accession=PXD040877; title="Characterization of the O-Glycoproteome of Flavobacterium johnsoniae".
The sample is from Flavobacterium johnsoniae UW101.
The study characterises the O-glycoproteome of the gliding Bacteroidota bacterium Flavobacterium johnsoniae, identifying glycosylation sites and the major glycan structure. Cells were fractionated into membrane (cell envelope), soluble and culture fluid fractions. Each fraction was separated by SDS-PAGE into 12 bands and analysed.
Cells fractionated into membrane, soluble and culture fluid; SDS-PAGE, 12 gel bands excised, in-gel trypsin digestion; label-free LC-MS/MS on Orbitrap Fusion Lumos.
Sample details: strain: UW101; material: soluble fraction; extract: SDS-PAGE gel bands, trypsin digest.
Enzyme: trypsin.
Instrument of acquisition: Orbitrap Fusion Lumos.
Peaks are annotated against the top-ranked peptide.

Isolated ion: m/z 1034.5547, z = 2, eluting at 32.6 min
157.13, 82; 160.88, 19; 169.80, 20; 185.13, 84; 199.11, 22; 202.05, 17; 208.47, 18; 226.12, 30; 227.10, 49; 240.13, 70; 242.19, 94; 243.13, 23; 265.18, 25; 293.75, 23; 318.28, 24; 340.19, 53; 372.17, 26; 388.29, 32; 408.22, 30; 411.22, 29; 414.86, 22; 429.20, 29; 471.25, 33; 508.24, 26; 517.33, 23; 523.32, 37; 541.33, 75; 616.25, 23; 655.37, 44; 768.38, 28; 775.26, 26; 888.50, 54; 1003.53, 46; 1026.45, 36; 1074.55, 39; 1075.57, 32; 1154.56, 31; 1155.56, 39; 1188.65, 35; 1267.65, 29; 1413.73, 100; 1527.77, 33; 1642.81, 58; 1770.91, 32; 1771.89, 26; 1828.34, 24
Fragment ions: y3 (388.29) | y4 (517.33) | y7 (888.50) | y8 (1003.53) | y9 (1074.55) | y12 (1413.73) | y13 (1527.77) | y14 (1642.81) | y15 (1770.91) | b2 (185.13) | b5 (541.33) | b6 (655.37) | y2-H2O (242.19) | b5-H2O (523.32) | a2 (157.13) | internal PE-CO (199.11) | internal PE (227.10) | internal EL (243.13) | internal PEL (340.19) | internal ELE (372.17) | internal PELA (411.22) | internal ELAD (429.20) | internal IKDN (471.25)
Candidates:
1) ALIKDNPELADELEEKIK (confidence 99%)
Modifications: none
Molecular formula: C91H154N22O32
Monoisotopic mass: 2067.1100 Da
Intensity explained: 63%
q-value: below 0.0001
Observed mass: 2067.095 Da
Order not shown by the fragments: A1-L2, P7-L9, E12-E14, K16-K18